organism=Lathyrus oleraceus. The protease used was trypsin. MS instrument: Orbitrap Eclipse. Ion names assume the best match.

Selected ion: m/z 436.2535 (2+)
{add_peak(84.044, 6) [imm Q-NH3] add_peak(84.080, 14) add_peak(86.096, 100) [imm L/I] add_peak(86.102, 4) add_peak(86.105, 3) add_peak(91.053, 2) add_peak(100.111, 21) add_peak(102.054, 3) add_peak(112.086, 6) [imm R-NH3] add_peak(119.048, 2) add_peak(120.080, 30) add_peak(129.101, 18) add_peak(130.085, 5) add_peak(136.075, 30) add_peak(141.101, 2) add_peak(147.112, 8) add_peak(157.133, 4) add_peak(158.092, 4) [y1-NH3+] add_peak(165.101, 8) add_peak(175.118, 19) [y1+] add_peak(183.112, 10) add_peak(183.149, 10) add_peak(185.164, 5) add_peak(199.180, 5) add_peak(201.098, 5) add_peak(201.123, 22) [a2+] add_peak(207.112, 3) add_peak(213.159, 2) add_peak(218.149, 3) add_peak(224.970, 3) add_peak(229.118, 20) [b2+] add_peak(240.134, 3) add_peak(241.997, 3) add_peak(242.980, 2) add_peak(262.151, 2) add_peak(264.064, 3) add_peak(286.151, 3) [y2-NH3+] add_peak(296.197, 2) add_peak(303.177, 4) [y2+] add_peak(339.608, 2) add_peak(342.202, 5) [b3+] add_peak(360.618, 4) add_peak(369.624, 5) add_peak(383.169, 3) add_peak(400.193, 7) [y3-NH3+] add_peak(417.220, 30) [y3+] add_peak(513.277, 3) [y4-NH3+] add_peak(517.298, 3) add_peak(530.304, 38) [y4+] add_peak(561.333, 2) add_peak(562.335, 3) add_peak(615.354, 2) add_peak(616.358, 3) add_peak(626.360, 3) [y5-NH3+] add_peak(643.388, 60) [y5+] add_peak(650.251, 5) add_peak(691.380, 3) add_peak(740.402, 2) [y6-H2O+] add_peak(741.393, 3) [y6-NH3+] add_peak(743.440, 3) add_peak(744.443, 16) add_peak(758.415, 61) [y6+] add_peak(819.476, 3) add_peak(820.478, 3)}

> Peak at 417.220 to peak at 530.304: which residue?
Delta = 113.084; match: leucine or isoleucine (L/I) (residue mass 113.084).

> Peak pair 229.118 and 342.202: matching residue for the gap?
The two peaks differ by 113.084; this matches leucine or isoleucine (L/I), residue mass 113.084.

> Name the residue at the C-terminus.
Residue: arginine (R).

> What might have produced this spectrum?
IDLLNQR (almost certain, 99%)

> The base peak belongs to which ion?
At m/z 86.096 the ion is imm L/I, which denotes the immonium ion of leucine or isoleucine.

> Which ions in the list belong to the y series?
y1, y2, y3, y4, y5 and y6.